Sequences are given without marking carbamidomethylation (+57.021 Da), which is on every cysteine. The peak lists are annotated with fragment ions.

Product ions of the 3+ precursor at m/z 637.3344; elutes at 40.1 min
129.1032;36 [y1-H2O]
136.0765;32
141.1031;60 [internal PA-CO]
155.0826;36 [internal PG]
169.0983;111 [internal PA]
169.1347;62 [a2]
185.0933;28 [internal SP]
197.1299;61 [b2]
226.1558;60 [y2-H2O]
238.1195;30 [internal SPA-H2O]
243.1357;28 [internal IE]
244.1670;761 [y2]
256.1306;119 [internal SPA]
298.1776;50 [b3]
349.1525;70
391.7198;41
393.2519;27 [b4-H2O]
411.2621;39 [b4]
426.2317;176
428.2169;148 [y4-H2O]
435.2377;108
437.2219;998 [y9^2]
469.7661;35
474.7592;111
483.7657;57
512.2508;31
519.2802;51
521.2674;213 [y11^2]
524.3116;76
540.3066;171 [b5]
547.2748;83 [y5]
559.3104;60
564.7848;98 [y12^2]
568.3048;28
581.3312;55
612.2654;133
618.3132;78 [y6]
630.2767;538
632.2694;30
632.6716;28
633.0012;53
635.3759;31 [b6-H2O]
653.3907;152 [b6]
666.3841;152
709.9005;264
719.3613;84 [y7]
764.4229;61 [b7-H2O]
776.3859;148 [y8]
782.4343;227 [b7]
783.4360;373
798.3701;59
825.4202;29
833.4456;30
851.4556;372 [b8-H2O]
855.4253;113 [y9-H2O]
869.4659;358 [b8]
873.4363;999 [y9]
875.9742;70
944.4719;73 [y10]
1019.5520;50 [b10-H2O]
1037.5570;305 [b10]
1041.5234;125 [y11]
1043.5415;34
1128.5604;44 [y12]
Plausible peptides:
1. PVTIELESPAPGTATSDPK, probability 99%
Modifications: none
Monoisotopic mass: 1908.9680 Da
Error: +7.0 ppm
Intensity explained: 70%
Bonds covered: 14 of 18
Taxon: Homo sapiens
Measured neutral mass: 1908.981 Da
Order not shown by the fragments: P1-V2, T15-D17, P18-K19

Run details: Source species: Homo sapiens. MS/MS fragmentation: HCD.